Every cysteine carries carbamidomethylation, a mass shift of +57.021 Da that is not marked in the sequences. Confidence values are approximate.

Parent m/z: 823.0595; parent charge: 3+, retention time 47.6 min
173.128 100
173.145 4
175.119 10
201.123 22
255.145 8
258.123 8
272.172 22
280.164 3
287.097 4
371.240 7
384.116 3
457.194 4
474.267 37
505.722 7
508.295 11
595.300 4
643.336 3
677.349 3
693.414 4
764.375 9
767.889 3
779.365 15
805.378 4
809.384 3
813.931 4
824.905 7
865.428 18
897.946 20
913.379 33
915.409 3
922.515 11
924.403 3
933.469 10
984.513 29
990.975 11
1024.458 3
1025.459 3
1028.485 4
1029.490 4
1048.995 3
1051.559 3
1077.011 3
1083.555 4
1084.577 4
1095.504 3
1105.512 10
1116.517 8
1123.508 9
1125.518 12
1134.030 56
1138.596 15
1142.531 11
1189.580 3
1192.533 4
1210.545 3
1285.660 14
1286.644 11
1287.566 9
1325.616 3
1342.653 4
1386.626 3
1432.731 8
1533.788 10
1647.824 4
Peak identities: a2 = 173.128 | y1 = 175.119 | b2 = 201.123 | y2-NH3 = 255.145 | y2 = 272.172 | int GGGD = 287.097 | y3 = 371.240 | y4 = 508.295 | y12++ = 643.336 | y6 = 693.414 | y16++ = 897.946 | y9 = 922.515 | y17++ = 933.469 | y18++ = 990.975 | y10 = 1051.559 | y20++ = 1077.011 | y21++ = 1105.512 | y22-NH3++ = 1125.518 | y22++ = 1134.030 | y11 = 1138.596 | y12 = 1285.660 | y13 = 1432.731 | y14 = 1533.788 | y15 = 1647.824
Likeliest peptide: TVGGGDDAFNTFFSETGAGKHVPR - 99%
PTMs: none
Chemical formula: C108H159N31O36
Calculated mass: 2466.1564 Da
Intensity explained: 56%
Backbone bonds with an ion: 18 of 23
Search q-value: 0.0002
Order taken from the database: T1-V2, G5-D6, T16-A18, G19-K20

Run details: Enzyme: trypsin. Spectra were acquired on Q Exactive HF.